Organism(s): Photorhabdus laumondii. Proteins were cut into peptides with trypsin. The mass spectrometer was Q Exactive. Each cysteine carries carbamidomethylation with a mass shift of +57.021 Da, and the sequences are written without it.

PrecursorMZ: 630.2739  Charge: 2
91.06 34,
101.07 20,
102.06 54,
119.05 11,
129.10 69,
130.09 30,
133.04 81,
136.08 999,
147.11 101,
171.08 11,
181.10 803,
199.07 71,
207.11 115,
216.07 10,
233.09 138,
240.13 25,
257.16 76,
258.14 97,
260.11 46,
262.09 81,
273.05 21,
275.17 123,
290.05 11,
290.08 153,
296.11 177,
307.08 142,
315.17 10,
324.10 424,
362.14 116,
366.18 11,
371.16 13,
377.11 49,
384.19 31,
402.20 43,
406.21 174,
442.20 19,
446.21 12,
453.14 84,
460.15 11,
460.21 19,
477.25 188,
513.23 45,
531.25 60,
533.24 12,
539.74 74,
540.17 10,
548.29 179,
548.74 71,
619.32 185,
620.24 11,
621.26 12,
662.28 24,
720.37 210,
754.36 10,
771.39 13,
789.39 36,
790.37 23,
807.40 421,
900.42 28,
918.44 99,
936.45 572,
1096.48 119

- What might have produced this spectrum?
  1) YCESTAAAMQK (confidence 99%)

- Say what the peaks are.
  - 136.08: imm Y
- 936.45: y(9)
- 324.10: b(2)
- 807.40: y(8)
- 720.37: y(7)
- 477.25: y(4)
- 619.32: y(6)
- 548.29: y(5)
- 296.11: a(2)
- 406.21: y(3)
- 290.08: int. CE
- 275.17: y(2)
- 1096.48: y(10)
- 147.11: y(1)
- 918.44: y(9)-H2O
- 258.14: y(2)-NH3
- 453.14: b(3)
- 262.09: int. CE-CO
- 133.04: imm C(cam)
- 257.16: y(2)-H2O
- 539.74: y(10)-H2O++
- 548.74: y(10)++
- 129.10: y(1)-H2O
- 102.06: imm E
- 377.11: int. CES
- 260.11: int. MQ
- 789.39: y(8)-H2O
- 130.09: y(1)-NH3
- 790.37: y(8)-NH3
- 101.07: imm Q
- 315.17: int. TAAA

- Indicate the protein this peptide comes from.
  Bifunctional chorismate mutase/prephenate dehydratase (pheA, A0A6L9JQ60), residues 229 to 239.